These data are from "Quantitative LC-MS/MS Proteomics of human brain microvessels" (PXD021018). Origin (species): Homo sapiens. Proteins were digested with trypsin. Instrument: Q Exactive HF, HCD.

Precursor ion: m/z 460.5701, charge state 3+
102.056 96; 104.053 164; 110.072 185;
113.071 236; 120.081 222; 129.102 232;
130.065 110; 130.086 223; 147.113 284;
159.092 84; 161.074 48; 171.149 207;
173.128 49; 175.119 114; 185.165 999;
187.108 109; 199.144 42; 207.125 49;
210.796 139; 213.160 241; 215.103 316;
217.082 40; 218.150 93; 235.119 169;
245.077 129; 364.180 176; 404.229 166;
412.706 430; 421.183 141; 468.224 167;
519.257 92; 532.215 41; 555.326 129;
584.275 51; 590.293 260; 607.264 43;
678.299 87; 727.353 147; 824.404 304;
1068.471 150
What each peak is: 147.11 [y1]; 218.15 [y2]; 404.23 [y3]; 519.26 [y4]; 590.29 [y5]; 727.35 [y6]; 364.18 [y6^2]; 824.40 [y7]; 412.71 [y7^2]; 1068.47 [y9]; 584.28 [y10^2]; 213.16 [b2]; 129.10 [y1-H2O]; 130.09 [y1-NH3]; 468.22 [y8-H2O^2]; 185.17 [a2]; 171.15 [int(VV-CO)]; 187.11 [int(VD-CO)]; 199.14 [int(VV)]; 207.13 [int(PH-CO)]; 215.10 [int(VD)]; 217.08 [int(DE-CO)]; 235.12 [int(PH)]; 245.08 [int(DE)]; 421.18 [int(PHAD)]; 607.26 [int(PHADW)]; 678.30 [int(PHADWA)]; 102.06 [immonium E]; 110.07 [immonium H]; 159.09 [immonium W]
Rank 1: LVVDEPHADWAK [confident, 99%]
Precursor mass error: +0.3 ppm | Bond coverage: 9 of 11 | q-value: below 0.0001 | Protein's organism: Homo sapiens | Observed mass: 1378.688 Da | Order not fixed by the main ion series: L1-V2, D4-E5